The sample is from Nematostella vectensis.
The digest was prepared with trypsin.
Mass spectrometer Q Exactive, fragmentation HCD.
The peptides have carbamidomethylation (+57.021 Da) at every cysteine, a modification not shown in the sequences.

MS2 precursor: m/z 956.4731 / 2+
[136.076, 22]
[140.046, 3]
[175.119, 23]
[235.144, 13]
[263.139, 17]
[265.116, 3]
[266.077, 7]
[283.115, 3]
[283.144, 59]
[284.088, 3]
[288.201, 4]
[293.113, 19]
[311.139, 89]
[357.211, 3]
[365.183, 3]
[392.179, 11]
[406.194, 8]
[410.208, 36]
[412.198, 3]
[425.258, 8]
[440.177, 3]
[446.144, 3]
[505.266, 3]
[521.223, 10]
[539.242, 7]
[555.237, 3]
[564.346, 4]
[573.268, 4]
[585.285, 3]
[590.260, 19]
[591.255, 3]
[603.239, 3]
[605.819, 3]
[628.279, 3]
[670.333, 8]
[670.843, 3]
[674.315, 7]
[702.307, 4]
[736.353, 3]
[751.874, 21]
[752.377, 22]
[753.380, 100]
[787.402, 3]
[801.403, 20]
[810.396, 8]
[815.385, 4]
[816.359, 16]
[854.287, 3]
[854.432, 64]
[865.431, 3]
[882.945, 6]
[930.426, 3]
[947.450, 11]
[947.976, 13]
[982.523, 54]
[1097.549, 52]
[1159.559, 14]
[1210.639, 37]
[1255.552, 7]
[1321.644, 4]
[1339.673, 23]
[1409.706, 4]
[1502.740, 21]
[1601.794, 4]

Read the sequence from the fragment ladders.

Precursor (2+) at m/z 956.4731: neutral mass 1910.932 Da.

y ladder as read from the C-terminus, with water plus a proton (19.018) as the base:
y1 175.119: +156.101 = R
y2 288.201: +113.082 = L/I
y3 425.258: +137.057 = H
y4 585.285: +160.027 = C(+57.02)
y6 753.380: +168.095 = possibly A + P (order not shown)
y7 854.432: +101.052 = T
y8 982.523: +128.091 = K
y9 1097.549: +115.026 = D
y10 1210.639: +113.090 = L/I
y11 1339.673: +129.034 = E
y12 1502.740: +163.067 = Y
y13 1601.794: +99.054 = V
Intact peptide (MH+) less the final y ion: 310.14 = possibly F + Y (order not shown)

b ions, from the N-terminus, starting at a proton (1.007):
b2 311.139: +310.132 = possibly F + Y (order not shown)
b3 410.208: +99.069 = V
b4 573.268: +163.060 = Y
b5 702.307: +129.039 = E
b6 815.385: +113.078 = L/I
b7 930.426: +115.041 = D
b9 1159.559: +229.133 = possibly K + T (order not shown)

Combined: [310.132 Da]VYELDKT[168.095 Da]CHLR. These steps give only the mass of each gap. Each L may be isoleucine.

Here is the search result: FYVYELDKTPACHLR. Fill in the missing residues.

Gap 310.132 -> FY (310.132)
Gap 168.095 -> PA (168.090)
Whole peptide: calculated 1910.935 Da, measured 1910.932.

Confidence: 0.99
Peak identities:
ion	m/z
imm. Y	136.076
y1	175.119
internal-YV-CO	235.144
internal-YV	263.139
internal-YE-CO	265.116
a2	283.144
y2	288.201
internal-YE	293.113
b2	311.139
internal-LDK	357.211
internal-VYE	392.179
internal-YEL	406.194
b3	410.208
y3	425.258
internal-VYEL	505.266
internal-YELD	521.223
b4	573.268
y4	585.285
y10^2+	605.819
y11^2+	670.333
a5	674.315
b5	702.307
y6-NH3	736.353
y12^2+	751.874
y12^2+ M+1	752.377
y6	753.380
a6	787.402
y13^2+	801.403
b6	815.385
y7	854.432
y14^2+	882.945
b7	930.426
parent-NH3^2+	947.976
y8	982.523
y9	1097.549
b9	1159.559
y10	1210.639
y11-H2O	1321.644
y11	1339.673
y12	1502.740
y13	1601.794